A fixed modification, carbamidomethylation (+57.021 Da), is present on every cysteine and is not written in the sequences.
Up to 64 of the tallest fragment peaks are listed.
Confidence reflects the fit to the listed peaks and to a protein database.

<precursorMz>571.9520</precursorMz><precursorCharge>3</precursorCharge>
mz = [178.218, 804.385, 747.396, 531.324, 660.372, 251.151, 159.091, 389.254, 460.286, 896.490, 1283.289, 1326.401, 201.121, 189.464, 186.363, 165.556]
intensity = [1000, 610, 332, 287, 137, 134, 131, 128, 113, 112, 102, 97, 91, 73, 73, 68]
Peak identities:
W immonium	159.091
b(2)+	251.151
y(2)+	389.254
y(3)+	460.286
y(4)+	531.324
y(5)+	660.372
y(6)+	747.396
b(6)+	804.385
Rank 1: HLYFWGYSEAAK(+114.04)K [95%]
Mods: a diglycine remnant of ubiquitin on K12; Calculated mass: 1712.8311 Da; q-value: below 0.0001; From protein: Microsomal glutathione S-transferase 2 (MGST2, Q99735); Protein positions: 91-103; Residues whose order the peaks leave open: H1-L2, Y3-G6, K12-K13

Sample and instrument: The sample comes from Homo sapiens. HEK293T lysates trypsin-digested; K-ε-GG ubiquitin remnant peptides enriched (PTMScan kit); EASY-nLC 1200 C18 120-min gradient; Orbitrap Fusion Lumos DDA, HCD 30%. Sample conditions: strain: HEK293T; material: cells; extract: K-ε-GG ubiquitin remnant peptide enrichment. Proteolytic enzyme: trypsin. Spectra were recorded on Orbitrap Fusion Lumos using HCD fragmentation.